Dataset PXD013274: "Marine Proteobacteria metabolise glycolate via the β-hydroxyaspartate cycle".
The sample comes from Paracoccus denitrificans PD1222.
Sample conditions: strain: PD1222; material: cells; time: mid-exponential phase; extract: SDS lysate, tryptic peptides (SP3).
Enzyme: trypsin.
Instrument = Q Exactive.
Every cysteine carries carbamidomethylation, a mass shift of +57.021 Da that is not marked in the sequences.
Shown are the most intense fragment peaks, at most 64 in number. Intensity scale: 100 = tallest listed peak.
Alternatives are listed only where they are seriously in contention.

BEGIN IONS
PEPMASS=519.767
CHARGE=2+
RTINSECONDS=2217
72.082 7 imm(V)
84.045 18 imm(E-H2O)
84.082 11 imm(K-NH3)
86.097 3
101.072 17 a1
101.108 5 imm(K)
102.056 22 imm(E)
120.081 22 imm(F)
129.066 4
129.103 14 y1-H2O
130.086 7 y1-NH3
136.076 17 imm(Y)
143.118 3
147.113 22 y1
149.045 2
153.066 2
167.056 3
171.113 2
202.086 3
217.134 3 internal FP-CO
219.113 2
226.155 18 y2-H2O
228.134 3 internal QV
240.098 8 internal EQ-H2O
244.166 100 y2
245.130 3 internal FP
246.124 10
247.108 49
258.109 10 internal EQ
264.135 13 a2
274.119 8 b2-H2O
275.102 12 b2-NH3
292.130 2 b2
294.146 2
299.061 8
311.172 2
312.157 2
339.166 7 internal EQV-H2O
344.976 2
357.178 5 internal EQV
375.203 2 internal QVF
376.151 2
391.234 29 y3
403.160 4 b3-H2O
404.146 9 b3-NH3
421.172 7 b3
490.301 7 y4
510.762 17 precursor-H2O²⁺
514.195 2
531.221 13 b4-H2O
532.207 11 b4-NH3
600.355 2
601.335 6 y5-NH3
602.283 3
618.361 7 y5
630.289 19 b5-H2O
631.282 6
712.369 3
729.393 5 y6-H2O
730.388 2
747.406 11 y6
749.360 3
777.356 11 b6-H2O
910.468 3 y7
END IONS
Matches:
* QYEQVFPK - very strong
Molecular formula: C49H71N11O14 | Calculated mass: 1037.5182 Da | Share of listed intensity explained: 81% | Protein match: Methionine synthase (B12-independent) (Pden_1355, A1B1R3) | Protein positions: 234-241 | Protein's organism: Paracoccus denitrificans | Order not shown by the fragments: none